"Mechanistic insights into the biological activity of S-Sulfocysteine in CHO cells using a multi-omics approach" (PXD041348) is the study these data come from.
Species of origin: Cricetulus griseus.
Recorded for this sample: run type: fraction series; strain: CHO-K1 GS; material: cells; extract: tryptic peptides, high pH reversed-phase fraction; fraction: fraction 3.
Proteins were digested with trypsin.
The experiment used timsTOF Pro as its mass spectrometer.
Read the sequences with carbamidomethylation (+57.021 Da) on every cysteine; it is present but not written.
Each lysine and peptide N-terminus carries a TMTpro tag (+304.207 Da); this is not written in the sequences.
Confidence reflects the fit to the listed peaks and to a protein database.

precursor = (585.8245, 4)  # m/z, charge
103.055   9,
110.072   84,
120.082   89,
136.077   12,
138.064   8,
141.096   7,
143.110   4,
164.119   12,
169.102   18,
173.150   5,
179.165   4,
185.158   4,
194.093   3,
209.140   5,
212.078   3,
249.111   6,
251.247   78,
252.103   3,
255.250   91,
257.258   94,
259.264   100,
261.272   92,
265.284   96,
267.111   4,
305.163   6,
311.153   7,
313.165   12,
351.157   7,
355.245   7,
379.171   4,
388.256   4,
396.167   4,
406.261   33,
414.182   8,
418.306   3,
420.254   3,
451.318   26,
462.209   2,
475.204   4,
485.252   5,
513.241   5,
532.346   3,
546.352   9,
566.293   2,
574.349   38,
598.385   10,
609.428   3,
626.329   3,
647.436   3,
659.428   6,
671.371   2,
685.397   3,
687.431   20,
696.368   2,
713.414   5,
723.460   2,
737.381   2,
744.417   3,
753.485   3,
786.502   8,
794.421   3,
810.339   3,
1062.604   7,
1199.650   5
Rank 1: TPALVFEHVNNTDFK, probability 0.99
Modifications: only the fixed ones
Monoisotopic mass: 2339.2771 Da
Mass error: -3.5 ppm
Backbone bonds with an ion: 8 of 14
Precursor neutral mass: 2339.269 Da
Annotated peaks: 451.318 y1+ +K, 598.385 y2+ +F, 713.414 y3+ +D, 406.261 b1+ +T, 574.349 b3+ +PA, 687.431 b4+ +L, 786.502 b5+ +V, 1062.604 b7+ +FE, 546.352 a3+, 513.241 internal-VFEH, 110.072 imm(H), 120.082 imm(F)